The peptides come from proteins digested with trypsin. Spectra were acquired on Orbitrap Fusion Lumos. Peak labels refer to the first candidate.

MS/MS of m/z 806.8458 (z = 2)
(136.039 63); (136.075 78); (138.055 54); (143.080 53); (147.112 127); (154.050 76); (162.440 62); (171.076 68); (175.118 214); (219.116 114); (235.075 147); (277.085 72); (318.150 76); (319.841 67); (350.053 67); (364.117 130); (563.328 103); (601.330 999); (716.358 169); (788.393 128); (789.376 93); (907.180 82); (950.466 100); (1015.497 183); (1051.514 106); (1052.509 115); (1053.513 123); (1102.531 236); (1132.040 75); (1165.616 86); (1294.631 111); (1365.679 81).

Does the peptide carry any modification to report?
Yes, oxidation on M2 and oxidation on M4.

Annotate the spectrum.
175.118 [y(1) +R]; 601.330 [y(5)]; 716.358 [y(6) +D]; 1015.497 [y(9) +GEI]; 1102.531 [y(10) +S]; 235.075 [b(2) +SM[+15.9949]]; 364.117 [b(3) +E]; 171.076 [b(2)-CH4SO]; 277.085 [M[+15.9949]E internal]

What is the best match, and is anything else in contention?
{"SM[+15.9949]EM[+15.9949]SGEIDPETVR": 0.99}

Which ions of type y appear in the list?
y1, y5, y6, y9 and y10.

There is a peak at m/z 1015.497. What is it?
At m/z 1015.497 the ion is y(9), which denotes the last 9 residues (GEIDPETVR), charge 1+.